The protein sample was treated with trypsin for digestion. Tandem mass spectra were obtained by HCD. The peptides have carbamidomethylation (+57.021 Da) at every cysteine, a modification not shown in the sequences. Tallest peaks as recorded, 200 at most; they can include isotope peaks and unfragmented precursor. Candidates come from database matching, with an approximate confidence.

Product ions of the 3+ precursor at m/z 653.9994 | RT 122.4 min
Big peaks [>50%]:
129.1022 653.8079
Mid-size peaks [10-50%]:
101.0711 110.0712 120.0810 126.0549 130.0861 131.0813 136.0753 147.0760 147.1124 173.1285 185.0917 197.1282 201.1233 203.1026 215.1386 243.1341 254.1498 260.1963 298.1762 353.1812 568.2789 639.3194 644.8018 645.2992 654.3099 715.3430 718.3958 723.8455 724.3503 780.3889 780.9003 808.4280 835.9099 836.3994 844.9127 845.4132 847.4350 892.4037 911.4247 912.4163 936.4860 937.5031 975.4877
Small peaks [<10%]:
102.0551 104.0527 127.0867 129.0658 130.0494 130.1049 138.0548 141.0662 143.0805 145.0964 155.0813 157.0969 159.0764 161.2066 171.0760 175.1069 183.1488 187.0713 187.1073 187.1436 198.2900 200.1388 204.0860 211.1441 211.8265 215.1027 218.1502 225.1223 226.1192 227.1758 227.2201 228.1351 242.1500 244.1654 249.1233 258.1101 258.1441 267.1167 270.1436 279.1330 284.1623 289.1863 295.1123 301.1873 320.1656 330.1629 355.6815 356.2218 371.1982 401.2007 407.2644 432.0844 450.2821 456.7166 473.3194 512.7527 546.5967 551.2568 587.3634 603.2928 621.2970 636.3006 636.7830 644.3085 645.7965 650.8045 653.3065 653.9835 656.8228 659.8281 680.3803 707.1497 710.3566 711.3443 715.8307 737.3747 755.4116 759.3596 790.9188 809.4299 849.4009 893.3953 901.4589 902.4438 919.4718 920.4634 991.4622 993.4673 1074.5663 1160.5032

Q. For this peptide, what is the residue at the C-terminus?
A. Residue: lysine (K).

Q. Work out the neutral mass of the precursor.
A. 1958.976 Da = 3 × (m/z − 1.00728).

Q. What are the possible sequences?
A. ASLELQEDVQEMNAVRK [confident]

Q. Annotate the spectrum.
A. y1 147.1124, y4 473.3194, y5 587.3634, y6 718.3958, y7 847.4350, y8 975.4877, y9 1074.5663, y11^2 659.8281, y12^2 723.8455, y13^2 780.3889, y14^2 844.9127, y15^2 901.4589, b2 159.0764, b4 401.2007, y1-18 129.1022, y1-17 130.0861, y11-18^2 650.8045, y12-17^2 715.3430, y14-18^2 835.9099, y14-17^2 836.3994, b2-18 141.0662, b3-18 254.1498, a2 131.0813, a3 244.1654, internal SLE 330.1629, Q immonium 101.0711, E immonium 102.0551, M immonium 104.0527, y1-18 M+1 130.1049, y12^2 M+1 724.3503, y14^2 M+1 845.4132